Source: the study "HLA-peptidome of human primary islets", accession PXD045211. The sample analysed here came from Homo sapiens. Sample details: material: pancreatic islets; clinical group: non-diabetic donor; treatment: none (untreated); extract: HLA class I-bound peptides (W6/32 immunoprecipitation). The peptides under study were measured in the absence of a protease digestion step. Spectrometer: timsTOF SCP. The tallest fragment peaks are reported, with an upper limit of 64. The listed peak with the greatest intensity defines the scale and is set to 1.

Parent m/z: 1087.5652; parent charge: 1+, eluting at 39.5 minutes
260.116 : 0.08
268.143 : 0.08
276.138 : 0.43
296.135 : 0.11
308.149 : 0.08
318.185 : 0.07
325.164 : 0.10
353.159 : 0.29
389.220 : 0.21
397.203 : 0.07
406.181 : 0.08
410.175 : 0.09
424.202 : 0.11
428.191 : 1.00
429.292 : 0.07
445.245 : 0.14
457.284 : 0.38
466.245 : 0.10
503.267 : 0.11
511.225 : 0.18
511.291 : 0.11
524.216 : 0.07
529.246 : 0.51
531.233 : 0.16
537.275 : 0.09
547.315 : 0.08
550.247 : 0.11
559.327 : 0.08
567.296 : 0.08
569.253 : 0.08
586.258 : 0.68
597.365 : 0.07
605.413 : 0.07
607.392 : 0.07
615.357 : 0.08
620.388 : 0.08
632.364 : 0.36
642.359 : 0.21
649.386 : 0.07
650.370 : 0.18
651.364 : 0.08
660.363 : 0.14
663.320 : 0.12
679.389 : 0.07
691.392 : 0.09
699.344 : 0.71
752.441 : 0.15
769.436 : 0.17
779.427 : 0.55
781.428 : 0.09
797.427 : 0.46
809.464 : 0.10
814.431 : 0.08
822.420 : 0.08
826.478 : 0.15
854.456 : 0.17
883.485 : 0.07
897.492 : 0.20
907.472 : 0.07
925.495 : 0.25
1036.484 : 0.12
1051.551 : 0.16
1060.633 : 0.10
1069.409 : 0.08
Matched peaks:
428.191  y5
529.246  y6 +T
586.258  y7 +G
699.344  y8 +L
883.485  y10 +AL
276.138  b3 +GFA
389.220  b4 +L
559.327  b6 +LG
660.363  b7 +T
797.427  b8 +H
854.456  b9 +G
925.495  b10 +A
511.225  y6-18
642.359  b7-18
779.427  b8-18
907.472  b10-18
769.436  a8
897.492  a10
296.135  internal GTH
353.159  internal GTHG
Candidates:
#1 GFALLGTHGASG (99%)
Mods: none | Molecular formula: C48H74N14O15 | Calculated monoisotopic mass: 1086.5458 Da | Precursor mass error: +11.1 ppm | Explained intensity: 57% | Backbone bonds with an ion: 9 of 11 | Precursor neutral mass: 1086.558 Da